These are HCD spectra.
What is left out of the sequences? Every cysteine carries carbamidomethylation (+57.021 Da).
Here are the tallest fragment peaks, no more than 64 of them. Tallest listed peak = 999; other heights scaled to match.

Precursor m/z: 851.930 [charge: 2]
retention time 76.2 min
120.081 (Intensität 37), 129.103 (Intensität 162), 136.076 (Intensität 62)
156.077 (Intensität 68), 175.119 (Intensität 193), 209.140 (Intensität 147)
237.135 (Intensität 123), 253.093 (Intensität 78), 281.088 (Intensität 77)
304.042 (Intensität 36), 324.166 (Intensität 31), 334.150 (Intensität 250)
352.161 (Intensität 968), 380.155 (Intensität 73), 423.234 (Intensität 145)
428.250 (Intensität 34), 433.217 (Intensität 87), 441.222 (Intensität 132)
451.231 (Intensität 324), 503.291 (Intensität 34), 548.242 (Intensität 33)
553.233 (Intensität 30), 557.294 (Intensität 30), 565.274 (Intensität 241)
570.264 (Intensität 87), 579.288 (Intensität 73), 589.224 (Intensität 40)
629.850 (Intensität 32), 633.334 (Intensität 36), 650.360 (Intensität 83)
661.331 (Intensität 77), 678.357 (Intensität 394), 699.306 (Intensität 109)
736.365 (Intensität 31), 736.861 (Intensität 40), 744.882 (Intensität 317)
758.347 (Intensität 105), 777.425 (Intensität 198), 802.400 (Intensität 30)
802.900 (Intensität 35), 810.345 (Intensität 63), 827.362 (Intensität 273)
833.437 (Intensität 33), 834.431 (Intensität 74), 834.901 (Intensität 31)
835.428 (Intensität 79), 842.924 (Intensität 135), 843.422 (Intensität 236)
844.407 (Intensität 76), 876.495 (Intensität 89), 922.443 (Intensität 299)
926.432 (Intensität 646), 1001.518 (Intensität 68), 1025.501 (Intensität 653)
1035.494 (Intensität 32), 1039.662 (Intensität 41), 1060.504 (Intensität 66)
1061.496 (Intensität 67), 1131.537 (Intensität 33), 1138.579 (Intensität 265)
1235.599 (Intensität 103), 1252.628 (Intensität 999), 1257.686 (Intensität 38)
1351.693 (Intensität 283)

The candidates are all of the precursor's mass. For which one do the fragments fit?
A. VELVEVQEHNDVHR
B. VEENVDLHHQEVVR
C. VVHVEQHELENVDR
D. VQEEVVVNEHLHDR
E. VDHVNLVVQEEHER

VDHVNLVVQEEHER, option E.

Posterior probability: 99%
Fragment matches: 175.119 (y1) | 209.140 (internal-HV-CO) | 237.135 (internal-HV) | 253.093 (internal-DH) | 324.166 (a3) | 334.150 (b3-H2O) | 352.161 (b3) | 423.234 (a4) | 433.217 (b4-H2O) | 441.222 (y3) | 451.231 (b4) | 548.242 (b5-NH3) | 553.233 (y4-NH3) | 565.274 (b5) | 570.264 (y4) | 650.360 (a6) | 661.331 (b6-NH3) | 678.357 (b6) | 699.306 (y5) | 736.365 (y12-NH3(2+)) | 736.861 (y12-NH3(2+) M+1) | 744.882 (y12(2+)) | 777.425 (b7) | 802.400 (y13(2+)) | 802.900 (y13(2+) M+1) | 810.345 (y6-NH3) | 827.362 (y6) | 842.924 (prec-H2O(2+)) | 843.422 (prec-NH3(2+)) | 876.495 (b8) | 926.432 (y7) | 1025.501 (y8) | 1138.579 (y9) | 1235.599 (y10-NH3) | 1252.628 (y10) | 1351.693 (y11)